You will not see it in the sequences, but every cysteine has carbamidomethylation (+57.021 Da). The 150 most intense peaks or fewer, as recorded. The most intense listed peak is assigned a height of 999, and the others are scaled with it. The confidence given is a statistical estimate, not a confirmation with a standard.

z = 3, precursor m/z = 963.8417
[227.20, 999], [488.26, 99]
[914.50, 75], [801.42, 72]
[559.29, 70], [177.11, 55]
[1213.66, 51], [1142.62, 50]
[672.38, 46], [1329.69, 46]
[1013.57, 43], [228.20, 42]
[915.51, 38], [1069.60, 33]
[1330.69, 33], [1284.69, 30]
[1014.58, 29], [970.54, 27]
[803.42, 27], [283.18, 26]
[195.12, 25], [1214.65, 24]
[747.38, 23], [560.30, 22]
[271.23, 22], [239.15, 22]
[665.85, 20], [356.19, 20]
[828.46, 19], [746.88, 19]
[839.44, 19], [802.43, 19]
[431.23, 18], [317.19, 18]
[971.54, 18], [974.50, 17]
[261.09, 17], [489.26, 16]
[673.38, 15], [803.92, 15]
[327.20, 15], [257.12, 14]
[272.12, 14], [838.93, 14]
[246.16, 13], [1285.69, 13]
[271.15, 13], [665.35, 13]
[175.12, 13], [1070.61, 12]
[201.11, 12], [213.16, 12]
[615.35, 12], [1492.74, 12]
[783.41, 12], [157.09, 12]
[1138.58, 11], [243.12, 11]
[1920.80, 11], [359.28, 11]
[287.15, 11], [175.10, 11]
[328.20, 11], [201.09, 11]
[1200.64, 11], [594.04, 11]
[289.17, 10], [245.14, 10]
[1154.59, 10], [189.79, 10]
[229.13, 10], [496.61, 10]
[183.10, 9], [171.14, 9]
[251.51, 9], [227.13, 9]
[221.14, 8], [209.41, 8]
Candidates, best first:
#1 VGAGAPVYLAAVMEYLAAEVLELAGNAAR (secure)
Mods: none; Molecular formula: C130H209N33O39S; Mass error: -2.5 ppm; Explained intensity: 39%; Order not fixed by the main ion series: V1-A5, P6-L9
Assigned peaks:
- y1, 175.12
- y2, 246.16
- y3, 317.19
- y4, 431.23
- y5, 488.26
- y6, 559.29
- y7, 672.38
- y8, 801.42
- y9, 914.50
- y10, 1013.57
- y11, 1142.62
- y12, 1213.66
- y13, 1284.69
- b5, 356.19
- b9, 828.46
- b11, 970.54
- b12, 1069.60
- b13, 1200.64
- b14, 1329.69
- b15, 1492.74
- y2-NH3, 229.13
- y8-H2O, 783.41
- a5, 328.20
- internal NAA, 257.12
- internal AAE, 272.12
- internal PVYLAA, 615.35
- y5 isotope, 489.26
- y6 isotope, 560.30
- y7 isotope, 673.38
- y8 isotope, 802.43
- y9 isotope, 915.51
- b11 isotope, 971.54
- y10 isotope, 1014.58
- b12 isotope, 1070.61
- y13 isotope, 1285.69
- b14 isotope, 1330.69

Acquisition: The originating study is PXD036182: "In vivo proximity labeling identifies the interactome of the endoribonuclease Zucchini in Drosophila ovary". Source organism: Drosophila melanogaster. The sample: material: ovary; extract: streptavidin-enriched biotinylated peptides. Digestion of the proteins employed trypsin. The peptide ions were fragmented by HCD; the mass spectrometer was Orbitrap Eclipse.